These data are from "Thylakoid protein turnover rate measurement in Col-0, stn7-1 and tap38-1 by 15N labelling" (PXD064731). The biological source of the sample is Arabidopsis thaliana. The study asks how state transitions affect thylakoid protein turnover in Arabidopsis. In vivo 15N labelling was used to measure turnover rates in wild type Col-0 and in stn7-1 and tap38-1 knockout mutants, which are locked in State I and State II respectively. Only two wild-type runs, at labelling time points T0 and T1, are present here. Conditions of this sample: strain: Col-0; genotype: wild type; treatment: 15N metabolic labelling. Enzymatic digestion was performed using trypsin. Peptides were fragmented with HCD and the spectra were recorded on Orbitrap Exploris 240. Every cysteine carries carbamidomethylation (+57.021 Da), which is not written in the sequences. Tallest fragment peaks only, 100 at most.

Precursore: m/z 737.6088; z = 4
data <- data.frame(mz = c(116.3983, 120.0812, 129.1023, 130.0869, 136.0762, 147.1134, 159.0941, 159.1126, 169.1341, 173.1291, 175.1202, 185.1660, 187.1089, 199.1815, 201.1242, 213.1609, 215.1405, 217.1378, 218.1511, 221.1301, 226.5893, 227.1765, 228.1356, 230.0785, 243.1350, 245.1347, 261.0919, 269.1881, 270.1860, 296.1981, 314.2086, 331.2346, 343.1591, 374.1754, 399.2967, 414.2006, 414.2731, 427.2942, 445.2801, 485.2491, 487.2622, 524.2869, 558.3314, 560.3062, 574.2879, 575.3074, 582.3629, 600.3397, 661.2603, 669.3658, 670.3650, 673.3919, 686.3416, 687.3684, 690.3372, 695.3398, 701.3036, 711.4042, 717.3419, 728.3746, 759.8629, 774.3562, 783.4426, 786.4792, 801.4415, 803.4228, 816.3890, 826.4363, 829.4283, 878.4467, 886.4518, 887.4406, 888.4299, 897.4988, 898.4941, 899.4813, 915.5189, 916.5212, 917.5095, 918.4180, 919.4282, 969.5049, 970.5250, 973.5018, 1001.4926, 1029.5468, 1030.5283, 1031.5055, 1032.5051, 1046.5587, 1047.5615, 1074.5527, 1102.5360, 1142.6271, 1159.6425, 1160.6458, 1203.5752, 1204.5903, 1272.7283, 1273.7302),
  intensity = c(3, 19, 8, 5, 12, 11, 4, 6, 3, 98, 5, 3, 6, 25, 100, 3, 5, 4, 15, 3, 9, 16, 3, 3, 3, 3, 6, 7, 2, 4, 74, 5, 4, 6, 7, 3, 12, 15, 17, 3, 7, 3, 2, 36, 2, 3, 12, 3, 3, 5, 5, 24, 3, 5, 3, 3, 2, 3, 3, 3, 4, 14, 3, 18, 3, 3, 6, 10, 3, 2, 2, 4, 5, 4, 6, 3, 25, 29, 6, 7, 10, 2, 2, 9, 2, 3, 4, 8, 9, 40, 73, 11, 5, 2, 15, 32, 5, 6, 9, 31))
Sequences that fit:
1. GHSYSEIINESVIESVDSLNPFM[+15.9949]HAR (prob. 90%)
Elemental formula: C127H195N35O44S; Calculated monoisotopic mass: 2946.3818 Da; Matched intensity: 8%; From protein: Ketol-acid reductoisomerase, chloroplastic (At3g58610, Q05758); Position in protein: 477-502; Taxon: Arabidopsis thaliana; Neutral mass: 2946.406 Da; Residues whose order the peaks leave open: G1-E6, N9-V12, S15-V16, D17-S18, N20-A25
Peak labels: imm F at 120.0812 | imm Y at 136.0762 | y1+ at 175.1202 | b6+ at 661.2603 | y12-H2O++ at 686.3416 | y12++ at 695.3398 | y13++ at 759.8629 | b7+ at 774.3562 | y14++ at 816.3890 | b8+ at 887.4406 | y7+ at 888.4299 | y8+ at 1001.4926 | y10+ at 1203.5752